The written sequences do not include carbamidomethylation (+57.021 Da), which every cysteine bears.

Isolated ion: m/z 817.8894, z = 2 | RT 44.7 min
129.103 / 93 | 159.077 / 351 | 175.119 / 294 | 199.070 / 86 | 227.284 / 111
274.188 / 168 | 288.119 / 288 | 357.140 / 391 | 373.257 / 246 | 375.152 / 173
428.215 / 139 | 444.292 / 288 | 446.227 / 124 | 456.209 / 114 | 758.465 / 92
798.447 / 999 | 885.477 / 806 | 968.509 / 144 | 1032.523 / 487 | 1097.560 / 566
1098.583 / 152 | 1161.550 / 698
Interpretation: TGESVEM[Oxidation]SPQEAVVR
ID confidence: 0.99
PTMs: oxidation on M7
Precursor mass error: +1.5 ppm
Matched intensity: 88%
Bond coverage: 11 of 14
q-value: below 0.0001
Neutral mass: 1633.764 Da
Order not fixed by the main ion series: T1-G2, P9-E11
Matched peaks:
129.103 / 93 unassigned | 159.077 / 351 b2 | 175.119 / 294 y1 | 199.070 / 86 unassigned | 227.284 / 111 unassigned
274.188 / 168 y2 | 288.119 / 288 b3 | 357.140 / 391 b4-H2O | 373.257 / 246 y3 | 375.152 / 173 b4
428.215 / 139 int. QEAV | 444.292 / 288 y4 | 446.227 / 124 unassigned | 456.209 / 114 b5-H2O | 758.465 / 92 unassigned
798.447 / 999 y7 | 885.477 / 806 y8 | 968.509 / 144 unassigned | 1032.523 / 487 y9 | 1097.560 / 566 y10-CH4SO
1098.583 / 152 unassigned | 1161.550 / 698 y10

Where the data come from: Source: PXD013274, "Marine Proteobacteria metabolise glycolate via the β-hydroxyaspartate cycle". Species sampled: Paracoccus denitrificans PD1222. Recorded for this sample: strain: PD1222; material: cells; time: mid-exponential phase; extract: SDS lysate, tryptic peptides (SP3). The sample was digested using trypsin. Source instrument: Q Exactive.